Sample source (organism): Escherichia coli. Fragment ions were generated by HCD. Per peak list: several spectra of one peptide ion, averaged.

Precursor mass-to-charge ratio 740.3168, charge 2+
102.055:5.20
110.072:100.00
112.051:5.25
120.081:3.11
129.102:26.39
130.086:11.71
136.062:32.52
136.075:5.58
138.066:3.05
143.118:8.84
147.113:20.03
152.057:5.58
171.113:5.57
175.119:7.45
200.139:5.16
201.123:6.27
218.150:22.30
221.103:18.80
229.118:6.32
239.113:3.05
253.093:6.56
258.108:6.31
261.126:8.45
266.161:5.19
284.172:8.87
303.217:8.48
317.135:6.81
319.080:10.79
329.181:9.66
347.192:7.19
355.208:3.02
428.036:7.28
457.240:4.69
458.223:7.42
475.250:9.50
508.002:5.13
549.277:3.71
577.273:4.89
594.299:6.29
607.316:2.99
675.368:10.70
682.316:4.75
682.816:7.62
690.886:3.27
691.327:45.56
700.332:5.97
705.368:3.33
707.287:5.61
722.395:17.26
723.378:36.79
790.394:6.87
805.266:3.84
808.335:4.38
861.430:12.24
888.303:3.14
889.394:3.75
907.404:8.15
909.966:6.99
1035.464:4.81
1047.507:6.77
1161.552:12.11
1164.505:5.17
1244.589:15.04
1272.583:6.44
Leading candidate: HT[+79.9663]NWADTVQEAK
Confidence in the match: confident
PTMs: phosphorylation on T2 | Elemental formula: C60H91N18O24P | Share of listed intensity explained: 62% | Cleavages seen: 9 of 11 | Protein's organism: Escherichia coli | Stretches of unproven order: H1-T2, T7-V8
Assignments:
102.055	imm E
110.072	imm H
129.102	y1-H2O
130.086	y1-NH3
147.113	y1
200.139	y2-H2O
201.123	y2-NH3
218.150	y2
221.103	b2-H3PO4
258.108	int(QE)
319.080	b2
329.181	y3-H2O
347.192	y3
457.240	y4-H2O
458.223	y4-NH3
475.250	y4
675.368	y6
691.327	parent-H3PO4++
707.287	b6-H3PO4
790.394	y7
805.266	b6
808.335	b7-H3PO4
861.430	y8
888.303	b7-H2O
907.404	b8-H3PO4
1035.464	b9-H3PO4
1047.507	y9
1161.552	y10
1164.505	b10-H3PO4
1244.589	y11-H3PO4